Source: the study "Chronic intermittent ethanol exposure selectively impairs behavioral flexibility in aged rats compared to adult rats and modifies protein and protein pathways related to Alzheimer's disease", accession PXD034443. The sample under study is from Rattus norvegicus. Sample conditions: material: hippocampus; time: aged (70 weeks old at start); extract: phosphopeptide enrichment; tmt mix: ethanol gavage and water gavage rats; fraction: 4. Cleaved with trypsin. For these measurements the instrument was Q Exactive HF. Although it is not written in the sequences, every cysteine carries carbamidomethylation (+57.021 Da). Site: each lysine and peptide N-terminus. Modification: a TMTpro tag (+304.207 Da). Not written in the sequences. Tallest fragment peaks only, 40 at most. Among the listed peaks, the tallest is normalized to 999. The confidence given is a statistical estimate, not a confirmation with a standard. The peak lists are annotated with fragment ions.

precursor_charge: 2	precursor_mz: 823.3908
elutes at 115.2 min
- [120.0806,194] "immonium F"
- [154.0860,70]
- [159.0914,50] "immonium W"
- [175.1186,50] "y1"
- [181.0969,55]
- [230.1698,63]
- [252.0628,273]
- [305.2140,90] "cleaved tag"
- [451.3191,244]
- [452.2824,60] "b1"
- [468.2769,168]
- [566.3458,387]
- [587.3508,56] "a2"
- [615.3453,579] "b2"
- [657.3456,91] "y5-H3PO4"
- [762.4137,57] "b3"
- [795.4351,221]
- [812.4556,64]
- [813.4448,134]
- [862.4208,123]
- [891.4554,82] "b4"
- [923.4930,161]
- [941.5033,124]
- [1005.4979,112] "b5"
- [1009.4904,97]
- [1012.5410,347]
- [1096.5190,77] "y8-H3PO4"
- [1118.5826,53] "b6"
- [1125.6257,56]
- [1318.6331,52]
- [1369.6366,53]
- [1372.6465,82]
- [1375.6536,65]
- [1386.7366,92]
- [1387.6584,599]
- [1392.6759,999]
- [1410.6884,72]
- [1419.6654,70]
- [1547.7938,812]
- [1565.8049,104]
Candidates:
* FYFENLWS[Phospho]R (near certain)
Chemical formula: C70[13C]7H106N15[15N]2O21P; Theoretical neutral mass: 1644.7662 Da; Error: +0.5 ppm; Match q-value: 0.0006; Protein: Calcium/calmodulin-dependent protein kinase type II subunit alpha (Camk2a, P11275); Residues: 397-405; Organism: Rattus norvegicus; Neutral mass: 1644.767 Da; Order not shown by the fragments: W7-S8